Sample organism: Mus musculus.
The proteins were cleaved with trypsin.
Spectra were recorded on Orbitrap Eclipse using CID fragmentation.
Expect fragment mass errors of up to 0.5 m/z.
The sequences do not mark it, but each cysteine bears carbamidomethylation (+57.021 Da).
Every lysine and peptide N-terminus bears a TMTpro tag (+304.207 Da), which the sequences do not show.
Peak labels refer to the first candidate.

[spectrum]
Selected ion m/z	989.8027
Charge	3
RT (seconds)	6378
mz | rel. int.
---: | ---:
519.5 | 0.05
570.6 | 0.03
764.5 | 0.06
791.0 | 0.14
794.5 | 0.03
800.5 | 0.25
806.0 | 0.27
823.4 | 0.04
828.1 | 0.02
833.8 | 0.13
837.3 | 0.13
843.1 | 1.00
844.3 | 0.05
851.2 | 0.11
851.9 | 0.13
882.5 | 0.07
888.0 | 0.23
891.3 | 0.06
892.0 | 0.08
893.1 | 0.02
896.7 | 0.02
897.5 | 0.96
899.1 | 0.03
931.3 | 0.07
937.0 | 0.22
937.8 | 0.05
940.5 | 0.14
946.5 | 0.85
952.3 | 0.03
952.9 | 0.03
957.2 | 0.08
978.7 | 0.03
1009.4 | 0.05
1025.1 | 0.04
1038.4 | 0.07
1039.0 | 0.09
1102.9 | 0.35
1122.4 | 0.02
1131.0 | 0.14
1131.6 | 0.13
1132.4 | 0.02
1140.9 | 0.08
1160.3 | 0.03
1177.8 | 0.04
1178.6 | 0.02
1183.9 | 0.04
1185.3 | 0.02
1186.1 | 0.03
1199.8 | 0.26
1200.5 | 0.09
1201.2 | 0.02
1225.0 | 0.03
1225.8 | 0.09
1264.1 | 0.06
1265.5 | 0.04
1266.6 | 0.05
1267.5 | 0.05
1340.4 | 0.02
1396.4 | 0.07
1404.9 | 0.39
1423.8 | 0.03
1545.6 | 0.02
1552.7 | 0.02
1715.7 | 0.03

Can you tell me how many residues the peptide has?
A total of 21 residues.

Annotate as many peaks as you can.
1266.6 y10+, 1225.0 y19++, 519.5 b2+ +VD, 823.4 b5+ +SGC, 1009.4 b6+ +W, 1545.6 b10+, 851.9 b11++ +R, 957.2 b13++ +PN, 1102.9 b15++ +YQ, 1131.0 b16++ +G, 1199.8 b17++ +H, 800.5 b17+++, 897.5 b19+++ +QY, 946.5 b20+++ +F, 843.1 b18+++ or b11-NH3++

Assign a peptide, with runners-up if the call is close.
VDSGCWMLYERPNYQGHQYFL
Conf.: 99%

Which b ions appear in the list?
b2, b5, b6, b10, b11, b13, b15, b16, b17, b19 and b20.

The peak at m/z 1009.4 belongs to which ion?
m/z 1009.4 is b6+: the first 6 residues (VDSGCW), charge 1+.

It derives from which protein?
Gamma-crystallin B (Crygb, P04344), residues 38 to 58 (other genes whose proteins hold it: 1).